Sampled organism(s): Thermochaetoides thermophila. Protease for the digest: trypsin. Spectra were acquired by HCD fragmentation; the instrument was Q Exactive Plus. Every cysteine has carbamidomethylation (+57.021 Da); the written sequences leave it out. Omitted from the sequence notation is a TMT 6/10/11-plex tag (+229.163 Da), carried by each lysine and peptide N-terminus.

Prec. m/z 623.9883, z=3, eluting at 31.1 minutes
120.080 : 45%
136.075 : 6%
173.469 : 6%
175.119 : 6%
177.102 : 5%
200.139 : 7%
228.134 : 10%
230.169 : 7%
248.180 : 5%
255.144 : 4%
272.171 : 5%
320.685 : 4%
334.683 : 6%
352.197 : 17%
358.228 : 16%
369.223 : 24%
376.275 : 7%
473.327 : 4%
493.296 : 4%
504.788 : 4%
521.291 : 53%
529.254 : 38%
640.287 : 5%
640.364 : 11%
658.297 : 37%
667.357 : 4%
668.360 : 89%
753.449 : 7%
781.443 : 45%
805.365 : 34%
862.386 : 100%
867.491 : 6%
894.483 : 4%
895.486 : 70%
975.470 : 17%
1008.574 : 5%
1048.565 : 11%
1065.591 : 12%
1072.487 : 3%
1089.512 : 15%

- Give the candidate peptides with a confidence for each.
  QYFINLGFECPPR (99%)

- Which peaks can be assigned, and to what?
  175.119 is y1, 272.171 is y2, 369.223 is y3, 529.254 is y4, 658.297 is y5, 805.365 is y6, 862.386 is y7, 975.470 is y8, 1089.512 is y9, 358.228 is b1, 521.291 is b2, 668.360 is b3, 781.443 is b4, 895.486 is b5, 1008.574 is b6, 1065.591 is b7, 255.144 is y2-NH3, 352.197 is y3-NH3, 640.287 is y5-H2O, 1072.487 is y9-NH3, 1048.565 is b7-NH3, 493.296 is a2, 640.364 is a3, 753.449 is a4, 867.491 is a5, 200.139 is internal IN-CO, 228.134 is internal IN, 120.080 is immonium F, 136.075 is immonium Y, 230.169 is cleaved tag

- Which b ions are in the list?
  b1, b2, b3, b4, b5, b6 and b7.